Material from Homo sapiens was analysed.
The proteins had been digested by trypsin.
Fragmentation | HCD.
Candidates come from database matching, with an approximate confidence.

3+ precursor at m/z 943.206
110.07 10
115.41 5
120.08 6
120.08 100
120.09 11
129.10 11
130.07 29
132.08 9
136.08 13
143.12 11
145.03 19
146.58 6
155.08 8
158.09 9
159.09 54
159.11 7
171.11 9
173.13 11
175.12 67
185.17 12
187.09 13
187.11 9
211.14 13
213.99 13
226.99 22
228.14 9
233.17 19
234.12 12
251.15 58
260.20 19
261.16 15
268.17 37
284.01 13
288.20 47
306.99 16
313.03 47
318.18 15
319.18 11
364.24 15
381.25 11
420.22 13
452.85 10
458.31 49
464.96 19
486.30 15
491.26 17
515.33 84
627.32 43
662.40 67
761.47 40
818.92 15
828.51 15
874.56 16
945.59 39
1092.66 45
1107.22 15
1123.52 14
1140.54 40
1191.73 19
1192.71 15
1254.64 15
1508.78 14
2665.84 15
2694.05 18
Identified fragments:
y1+ +R: 175.12
y2+ +L: 288.20
y4+ +VA: 458.31
y5+ +G: 515.33
y6+ +F: 662.40
y7+ +V: 761.47
y8+ +I: 874.56
y9+ +A: 945.59
y10+ +F: 1092.66
y11+ +V: 1191.73
b11+: 1140.54
y1-NH3+: 158.09
b11-NH3+: 1123.52
int. LG-CO: 143.12
int. LG: 171.11
int. NI: 228.14
int. VFA: 318.18
imm. F: 120.08
Top candidate: VPVGQEVEGMNILGLVVFAIVFGVALR via the M+1 peak, 90%
Mods: none
Calculated monoisotopic mass: 2825.5877 Da
Share of listed intensity explained: 46%
Protein: Neutral amino acid transporter B(0) (SLC1A5, Q15758)
Protein's organism: Homo sapiens
Residues whose order the peaks leave open: V1-N11, I12-V16, V24-A25